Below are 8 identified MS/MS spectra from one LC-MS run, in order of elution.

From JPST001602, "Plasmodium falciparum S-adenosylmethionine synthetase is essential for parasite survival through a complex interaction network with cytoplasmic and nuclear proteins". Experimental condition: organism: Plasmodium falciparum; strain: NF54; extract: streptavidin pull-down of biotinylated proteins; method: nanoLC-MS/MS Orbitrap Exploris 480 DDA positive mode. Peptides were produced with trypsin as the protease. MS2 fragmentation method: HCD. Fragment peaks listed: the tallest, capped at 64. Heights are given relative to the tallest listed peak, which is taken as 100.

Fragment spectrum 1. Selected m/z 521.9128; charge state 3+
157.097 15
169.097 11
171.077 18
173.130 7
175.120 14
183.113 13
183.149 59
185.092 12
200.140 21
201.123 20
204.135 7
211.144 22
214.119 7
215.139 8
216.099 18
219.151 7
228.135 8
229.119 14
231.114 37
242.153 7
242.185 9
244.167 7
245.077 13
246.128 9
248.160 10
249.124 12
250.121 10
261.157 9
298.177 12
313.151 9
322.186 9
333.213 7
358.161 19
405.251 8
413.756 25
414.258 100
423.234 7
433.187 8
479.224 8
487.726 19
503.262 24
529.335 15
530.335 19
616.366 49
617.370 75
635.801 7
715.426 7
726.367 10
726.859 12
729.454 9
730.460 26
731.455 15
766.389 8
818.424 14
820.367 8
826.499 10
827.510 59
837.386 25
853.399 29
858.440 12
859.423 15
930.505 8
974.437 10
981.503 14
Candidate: EFEALHGNENTFR, highly likely, 90%
Order taken from the database: E1-L5, G7-N10
Annotation:
mz,ion
175.12,y1
322.19,y2
423.23,y3
837.39,y7
974.44,y8
487.73,y8²⁺
820.37,y7-NH3
635.80,y11-NH3²⁺
249.12,a2
Apparently also in the isolation window: SGAPISPVSVK (2+, m/z 521.30): b3 216.10, b4 313.15, y3 333.21, y5 529.34, y6 616.37, y7 729.45, y8 826.50

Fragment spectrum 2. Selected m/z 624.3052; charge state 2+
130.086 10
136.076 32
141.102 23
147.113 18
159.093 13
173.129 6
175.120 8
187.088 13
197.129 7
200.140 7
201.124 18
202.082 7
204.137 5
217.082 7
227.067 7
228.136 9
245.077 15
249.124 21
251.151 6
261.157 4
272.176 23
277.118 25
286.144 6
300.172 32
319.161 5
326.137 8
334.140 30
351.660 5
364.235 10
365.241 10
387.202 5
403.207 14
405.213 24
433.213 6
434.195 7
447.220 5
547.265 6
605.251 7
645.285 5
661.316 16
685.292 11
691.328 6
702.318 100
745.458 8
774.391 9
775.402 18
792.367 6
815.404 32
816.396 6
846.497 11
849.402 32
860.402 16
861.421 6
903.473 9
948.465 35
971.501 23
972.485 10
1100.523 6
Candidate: FEGVIPSDNNR, almost certain, 99%
Order taken from the database: P6-D8
Annotation:
mz,ion
175.12,y1
403.21,y3
702.32,y6
351.66,y6²⁺
815.40,y7
971.50,y9
1100.52,y10
277.12,b2
334.14,b3
433.21,b4
685.29,y6-NH3
249.12,a2
405.21,a4

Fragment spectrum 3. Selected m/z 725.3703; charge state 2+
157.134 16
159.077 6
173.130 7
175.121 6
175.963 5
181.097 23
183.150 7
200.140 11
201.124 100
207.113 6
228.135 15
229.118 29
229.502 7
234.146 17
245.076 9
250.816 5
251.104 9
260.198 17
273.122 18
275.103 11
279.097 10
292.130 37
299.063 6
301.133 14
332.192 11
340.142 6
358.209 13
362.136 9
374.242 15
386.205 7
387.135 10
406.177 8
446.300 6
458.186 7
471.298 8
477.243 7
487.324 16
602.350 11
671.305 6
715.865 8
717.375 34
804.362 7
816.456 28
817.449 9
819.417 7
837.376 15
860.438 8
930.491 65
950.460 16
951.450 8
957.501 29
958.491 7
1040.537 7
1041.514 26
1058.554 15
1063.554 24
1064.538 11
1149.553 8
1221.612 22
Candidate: DIYQNVDDLNIK, almost certain, 99%
Order taken from the database: D1-I2, I11-K12
Annotation:
mz,ion
260.20,y2
374.24,y3
487.32,y4
602.35,y5
717.38,y6
816.46,y7
930.49,y8
1058.55,y9
1221.61,y10
229.12,b2
1040.54,y9-H2O
1041.51,y9-NH3
201.12,a2
200.14,internal-LN-CO
228.14,internal-LN
292.13,internal-YQ
458.19,internal-DDLN

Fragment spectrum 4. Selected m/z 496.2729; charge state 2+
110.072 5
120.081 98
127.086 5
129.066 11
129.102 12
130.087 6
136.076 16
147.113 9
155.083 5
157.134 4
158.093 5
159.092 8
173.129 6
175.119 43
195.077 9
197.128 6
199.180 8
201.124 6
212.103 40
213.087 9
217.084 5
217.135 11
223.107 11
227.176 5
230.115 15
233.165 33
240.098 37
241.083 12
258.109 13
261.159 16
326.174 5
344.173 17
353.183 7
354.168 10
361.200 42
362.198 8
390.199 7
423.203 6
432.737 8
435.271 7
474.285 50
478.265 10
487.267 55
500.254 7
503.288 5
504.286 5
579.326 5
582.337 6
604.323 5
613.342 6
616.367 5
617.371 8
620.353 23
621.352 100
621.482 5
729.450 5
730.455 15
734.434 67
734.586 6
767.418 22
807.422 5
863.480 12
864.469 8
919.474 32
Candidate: QEIFLWR, almost certain, 99%
Order taken from the database: none
Annotation:
mz,ion
175.12,y1
361.20,y2
474.29,y3
621.35,y4
734.43,y5
863.48,y6
258.11,b2
158.09,y1-NH3
344.17,y2-NH3
604.32,y4-NH3
240.10,b2-H2O
241.08,b2-NH3
353.18,b3-H2O
354.17,b3-NH3
500.25,b4-H2O
613.34,b5-H2O
230.12,a2
487.27,precursor-H2O²⁺
233.17,internal-IF-CO
261.16,internal-IF
503.29,internal-EIFL
120.08,imm F
159.09,imm W

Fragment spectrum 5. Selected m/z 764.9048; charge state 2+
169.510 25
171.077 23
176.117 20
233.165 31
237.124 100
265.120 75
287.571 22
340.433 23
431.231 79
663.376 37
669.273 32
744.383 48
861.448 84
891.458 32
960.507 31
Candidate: TYIFIFPEELEK, highly likely, 90%
Order taken from the database: T1-Y2, I3-I5, P7-K12
Annotation:
mz,ion
744.38,y6
891.46,y7
265.12,b2
237.12,a2

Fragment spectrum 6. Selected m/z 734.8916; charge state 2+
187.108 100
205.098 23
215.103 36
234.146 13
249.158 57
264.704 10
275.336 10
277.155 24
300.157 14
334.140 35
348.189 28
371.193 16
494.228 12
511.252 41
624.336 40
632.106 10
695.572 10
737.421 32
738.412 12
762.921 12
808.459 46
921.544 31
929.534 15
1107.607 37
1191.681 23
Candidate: DVFGELALLYNSK, almost certain, 99%
Order taken from the database: D1-V2, G4-E5, S12-K13
Annotation:
mz,ion
234.15,y2
348.19,y3
511.25,y4
624.34,y5
737.42,y6
808.46,y7
921.54,y8
1107.61,y10
215.10,b2
494.23,y4-NH3
187.11,a2
205.10,internal-FG
249.16,internal-LY-CO
277.16,internal-LY
300.16,internal-GEL
334.14,internal-FGE
371.19,internal-GELA

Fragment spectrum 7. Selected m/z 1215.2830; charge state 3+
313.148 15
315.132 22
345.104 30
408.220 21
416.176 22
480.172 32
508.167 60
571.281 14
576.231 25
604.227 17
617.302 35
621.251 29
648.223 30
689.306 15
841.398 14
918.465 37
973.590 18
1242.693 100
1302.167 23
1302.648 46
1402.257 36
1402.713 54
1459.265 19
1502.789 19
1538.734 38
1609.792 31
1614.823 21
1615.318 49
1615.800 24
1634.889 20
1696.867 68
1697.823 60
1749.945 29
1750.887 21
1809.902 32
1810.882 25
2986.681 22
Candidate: QGETPQSISIYAYDDLIDYTKPGDTVELTGILK, highly likely, 90%
Order taken from the database: Q1-E3, P5-I8, S9-I10, Y11-I17, Y19-K21, P22-D24, T25-K33
Annotation:
mz,ion
973.59,y9
1242.69,y12
1634.89,y15
1749.95,y16
1302.17,y23²⁺
1614.82,y29²⁺
315.13,b3
416.18,b4
841.40,b8
313.15,internal-PQS
1615.32,y29²⁺ iso1

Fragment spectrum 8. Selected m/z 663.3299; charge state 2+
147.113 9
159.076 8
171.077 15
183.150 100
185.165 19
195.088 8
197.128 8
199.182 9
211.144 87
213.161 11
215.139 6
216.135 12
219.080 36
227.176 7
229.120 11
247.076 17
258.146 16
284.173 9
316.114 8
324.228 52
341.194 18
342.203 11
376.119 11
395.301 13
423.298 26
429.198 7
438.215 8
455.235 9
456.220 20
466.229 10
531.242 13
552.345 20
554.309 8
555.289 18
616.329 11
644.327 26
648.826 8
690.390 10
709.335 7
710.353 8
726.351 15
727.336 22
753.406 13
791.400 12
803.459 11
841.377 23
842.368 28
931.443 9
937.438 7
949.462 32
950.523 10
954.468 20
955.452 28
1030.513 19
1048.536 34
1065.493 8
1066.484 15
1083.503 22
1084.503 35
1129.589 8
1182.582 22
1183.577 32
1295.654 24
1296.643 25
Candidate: DMEFIADMLLK, highly likely, 90%
Order taken from the database: D1-M2, F4-I5, A6-L10
Annotation:
mz,ion
147.11,y1
690.39,y6
247.08,b2
376.12,b3
219.08,a2